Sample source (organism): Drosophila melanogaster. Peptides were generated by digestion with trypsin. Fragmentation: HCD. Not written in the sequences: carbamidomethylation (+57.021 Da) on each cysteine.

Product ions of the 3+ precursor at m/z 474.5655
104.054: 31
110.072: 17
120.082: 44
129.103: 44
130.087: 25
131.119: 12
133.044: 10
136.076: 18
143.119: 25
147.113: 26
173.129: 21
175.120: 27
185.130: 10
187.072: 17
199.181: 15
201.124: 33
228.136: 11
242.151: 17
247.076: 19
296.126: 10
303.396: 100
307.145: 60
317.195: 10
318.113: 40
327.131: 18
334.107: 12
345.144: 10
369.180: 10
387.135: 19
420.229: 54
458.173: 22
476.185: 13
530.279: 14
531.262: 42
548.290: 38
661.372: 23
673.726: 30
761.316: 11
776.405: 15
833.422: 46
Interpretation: MDAASIGDLQLCK (99%)
PTMs: only the fixed ones | Theoretical neutral mass: 1420.6690 Da | Precursor error: +4.0 ppm | Intensity explained: 62% | Bond coverage: 10 of 12 | Source protein: Cathepsin D (cathD, Q7K485) | Taxon: Drosophila melanogaster | Stretches of unproven order: M1-D2, A4-S5
Fragment matches: y1 147.113; y2 307.145; y3 420.229; y4 548.290; y5 661.372; y6 776.405; y7 833.422; b2 247.076; b3 318.113; b5 476.185; b8 761.316; y1-H2O 129.103; y1-NH3 130.087; y4-H2O 530.279; y4-NH3 531.262; b5-H2O 458.173; internal-SI-CO 173.129; internal-DA 187.072; internal-SI 201.124; internal-LQ 242.151; internal-DAAS 345.144; imm. M 104.054; imm. C(cam) 133.044